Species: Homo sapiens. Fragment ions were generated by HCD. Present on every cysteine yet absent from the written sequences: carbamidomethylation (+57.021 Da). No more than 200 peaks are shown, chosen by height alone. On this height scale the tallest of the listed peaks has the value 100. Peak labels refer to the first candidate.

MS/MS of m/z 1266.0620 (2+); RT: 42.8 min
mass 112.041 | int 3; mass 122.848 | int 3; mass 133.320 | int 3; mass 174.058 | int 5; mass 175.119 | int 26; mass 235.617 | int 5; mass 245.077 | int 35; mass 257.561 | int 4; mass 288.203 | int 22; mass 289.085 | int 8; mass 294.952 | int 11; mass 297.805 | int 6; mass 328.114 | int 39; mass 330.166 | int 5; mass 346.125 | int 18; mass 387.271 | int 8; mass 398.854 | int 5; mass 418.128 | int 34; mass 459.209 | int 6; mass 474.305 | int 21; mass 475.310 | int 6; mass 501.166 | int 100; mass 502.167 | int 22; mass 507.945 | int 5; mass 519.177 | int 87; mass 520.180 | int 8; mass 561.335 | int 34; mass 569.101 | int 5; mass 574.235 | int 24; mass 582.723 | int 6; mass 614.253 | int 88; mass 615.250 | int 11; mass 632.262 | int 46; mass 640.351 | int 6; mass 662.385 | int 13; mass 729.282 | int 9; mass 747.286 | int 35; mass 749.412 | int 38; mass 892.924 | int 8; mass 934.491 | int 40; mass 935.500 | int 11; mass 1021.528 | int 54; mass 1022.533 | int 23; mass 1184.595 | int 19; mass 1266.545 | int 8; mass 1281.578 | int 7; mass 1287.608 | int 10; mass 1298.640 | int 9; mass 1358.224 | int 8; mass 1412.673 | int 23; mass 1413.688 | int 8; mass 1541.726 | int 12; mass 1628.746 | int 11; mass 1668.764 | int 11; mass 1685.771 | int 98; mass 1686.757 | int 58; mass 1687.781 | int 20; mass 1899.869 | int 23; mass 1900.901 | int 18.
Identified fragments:
ion	m/z
y(1) +R	175.12
y(2) +I	288.20
y(3) +V	387.27
y(4) +S	474.31
y(5) +S	561.34
y(6) +T	662.39
y(7) +S	749.41
y(9) +GQ	934.49
y(10) +S	1021.53
y(11) +Y	1184.60
y(12) +N	1298.64
y(13) +N	1412.67
y(14) +E	1541.73
y(15) +S	1628.75
y(16) +G	1685.77
y(17) 2+ +V	892.92
y(18) +D	1899.87
b(1) +[Acetyl]-M	174.06
b(2) +D	289.09
b(3) +E	418.13
b(4) +T	519.18
b(5) +I	632.26
b(6) +D	747.29
y(16)-NH3	1668.76
b(4)-H2O	501.17
b(5)-H2O	614.25
b(6)-H2O	729.28
int DE	245.08
int DET-H2O	328.11
int TID	330.17
int DET	346.13
int DETI	459.21
y(4) M+1	475.31
b(4)-H2O M+1	502.17
b(4) M+1	520.18
y(9) M+1	935.50
y(10) M+1	1022.53
y(13) M+1	1413.69
Proposed peptide: [Acetyl]-MDETIDVGSENNYSGQSTSSVIR, 99%
Elemental formula: C102H163N29O44S
Precursor error: -1.4 ppm
Explained intensity: 82%
Cleavages seen: 21 of 22
From protein: Hairy/enhancer-of-split related with YRPW motif protein 2 (HEY2, Q9UBP5)
Position in protein: 14-36
Protein's organism: Homo sapiens
Observed mass: 2530.109 Da